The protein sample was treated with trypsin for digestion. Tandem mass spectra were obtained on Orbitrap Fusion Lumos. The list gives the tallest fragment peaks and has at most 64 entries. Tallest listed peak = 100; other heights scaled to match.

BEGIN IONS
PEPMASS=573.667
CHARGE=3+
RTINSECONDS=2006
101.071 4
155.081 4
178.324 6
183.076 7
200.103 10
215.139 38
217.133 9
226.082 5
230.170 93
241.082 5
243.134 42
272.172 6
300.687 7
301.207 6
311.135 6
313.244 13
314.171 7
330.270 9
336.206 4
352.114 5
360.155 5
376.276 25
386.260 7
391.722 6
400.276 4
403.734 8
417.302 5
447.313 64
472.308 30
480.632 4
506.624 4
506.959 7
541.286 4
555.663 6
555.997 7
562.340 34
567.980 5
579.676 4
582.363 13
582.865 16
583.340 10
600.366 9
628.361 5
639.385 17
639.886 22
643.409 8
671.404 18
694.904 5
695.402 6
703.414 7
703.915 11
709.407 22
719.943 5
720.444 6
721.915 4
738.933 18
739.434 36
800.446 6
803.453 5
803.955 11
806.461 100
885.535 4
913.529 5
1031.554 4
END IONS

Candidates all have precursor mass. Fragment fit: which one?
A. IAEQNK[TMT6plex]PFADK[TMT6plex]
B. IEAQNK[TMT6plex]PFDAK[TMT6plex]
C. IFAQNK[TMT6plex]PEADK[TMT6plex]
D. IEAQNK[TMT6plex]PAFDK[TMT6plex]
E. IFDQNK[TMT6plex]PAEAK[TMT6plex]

(B)

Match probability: 0.99
Identified fragments: y1 = 376.28 | y2 = 447.31 | y3 = 562.34 | y4 = 709.41 | y5 = 806.46 | y5(2+) = 403.73 | y6(2+) = 582.36 | y7(2+) = 639.39 | y8(2+) = 703.41 | y9(2+) = 738.93 | y10(2+) = 803.45 | b2 = 243.13 | b3 = 314.17 | b6 = 913.53 | y8-NH3(2+) = 694.90 | a2 = 215.14 | a6 = 885.54 | internal AQ = 200.10 | internal PFD = 360.16 | internal NK[TMT6plex] = 472.31 | internal QNK[TMT6plex] = 600.37 | internal AQNK[TMT6plex] = 671.40 | imm Q = 101.07 | cleaved tag = 230.17 | y6(2+) 13C = 582.87 | y7(2+) 13C = 639.89 | y8-NH3(2+) 13C = 695.40 | y8(2+) 13C = 703.92